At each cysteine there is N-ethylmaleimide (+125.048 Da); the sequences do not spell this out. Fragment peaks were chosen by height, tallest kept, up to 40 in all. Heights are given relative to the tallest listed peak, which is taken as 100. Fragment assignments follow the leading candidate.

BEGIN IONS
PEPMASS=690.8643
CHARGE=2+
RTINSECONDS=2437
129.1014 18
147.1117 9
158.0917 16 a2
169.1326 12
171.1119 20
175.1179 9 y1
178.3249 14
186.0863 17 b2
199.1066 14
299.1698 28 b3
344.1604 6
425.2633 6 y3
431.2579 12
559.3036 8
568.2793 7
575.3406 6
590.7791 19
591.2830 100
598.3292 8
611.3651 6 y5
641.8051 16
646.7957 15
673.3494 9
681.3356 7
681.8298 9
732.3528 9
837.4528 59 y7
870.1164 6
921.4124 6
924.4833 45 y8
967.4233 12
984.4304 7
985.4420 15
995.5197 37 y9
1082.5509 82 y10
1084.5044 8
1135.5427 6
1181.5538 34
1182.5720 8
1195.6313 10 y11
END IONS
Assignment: NALSASPESVHLR (0.99)
Molecular formula: C58H97N19O20
Theoretical neutral mass: 1379.7157 Da
Share of listed intensity explained: 43%
Bonds covered: 8 of 12
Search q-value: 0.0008
Order not fixed by the main ion series: N1-A2, P7-E8, S9-V10, H11-L12

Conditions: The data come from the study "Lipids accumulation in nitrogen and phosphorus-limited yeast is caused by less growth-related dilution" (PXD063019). The study covers Yarrowia lipolytica and Rhodotorula toruloides. Recorded for this sample: strain: IFO0880; material: cells; method: label-free data-dependent acquisition, Orbitrap Fusion Lumos. The peptides come from proteins digested with trypsin. The experiment used HCD for fragmentation.